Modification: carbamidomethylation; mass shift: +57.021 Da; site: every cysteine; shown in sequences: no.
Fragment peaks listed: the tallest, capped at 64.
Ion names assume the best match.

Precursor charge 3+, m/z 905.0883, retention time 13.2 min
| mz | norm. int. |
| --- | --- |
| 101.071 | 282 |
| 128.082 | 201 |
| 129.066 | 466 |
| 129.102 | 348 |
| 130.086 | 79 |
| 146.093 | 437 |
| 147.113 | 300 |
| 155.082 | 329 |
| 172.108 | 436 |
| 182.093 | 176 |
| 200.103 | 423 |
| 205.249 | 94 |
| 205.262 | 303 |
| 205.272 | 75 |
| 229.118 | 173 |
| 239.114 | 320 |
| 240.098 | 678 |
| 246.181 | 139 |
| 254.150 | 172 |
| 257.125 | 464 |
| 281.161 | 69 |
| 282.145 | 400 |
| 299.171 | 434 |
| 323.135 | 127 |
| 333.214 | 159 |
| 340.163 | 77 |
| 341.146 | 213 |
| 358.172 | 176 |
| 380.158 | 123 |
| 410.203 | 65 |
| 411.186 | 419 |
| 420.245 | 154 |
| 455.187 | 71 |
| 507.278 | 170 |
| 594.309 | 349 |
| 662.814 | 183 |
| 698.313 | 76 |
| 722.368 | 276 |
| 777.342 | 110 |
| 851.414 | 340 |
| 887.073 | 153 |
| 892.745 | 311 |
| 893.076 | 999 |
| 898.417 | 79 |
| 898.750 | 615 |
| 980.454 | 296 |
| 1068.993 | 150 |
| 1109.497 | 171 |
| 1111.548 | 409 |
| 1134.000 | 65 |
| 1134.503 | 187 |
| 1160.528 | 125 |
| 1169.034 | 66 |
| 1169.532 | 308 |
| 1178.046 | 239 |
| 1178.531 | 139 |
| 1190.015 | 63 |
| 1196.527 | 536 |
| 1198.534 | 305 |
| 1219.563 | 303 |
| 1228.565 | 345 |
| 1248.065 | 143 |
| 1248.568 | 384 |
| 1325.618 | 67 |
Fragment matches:
101.071,Q immonium
129.102,y1-H2O
130.086,y1-NH3
147.113,y1
240.098,b2-H2O
246.181,y2
333.214,y3
358.172,int KND
420.245,y4
507.278,y5
594.309,y6
662.814,y12++
722.368,y7
777.342,y14++
851.414,y8
980.454,y9
1109.497,y10
1196.527,y11
1219.563,y22-H2O++
1228.565,y22++
Possible sequences: {"EQSKQ(deam)AVEMKNDKSEEEQSSSSVK": 0.50, "EQSKQAVEMKN(deam)DKSEEEQSSSSVK": 0.35, "EQSKQAVEMKNDKSEEEQSSSSVK via the M+1 peak": 0.10}
Protein: Heterogeneous nuclear ribonucleoproteins C1/C2 (HNRNPC, P07910)
Residues: 220-243
Neutral mass: 2712.243 Da

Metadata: The biological material was derived from Homo sapiens. Sample conditions: strain: U2OS; material: cells; method: Q Exactive HF. Protease used: trypsin. The experiment used HCD for fragmentation.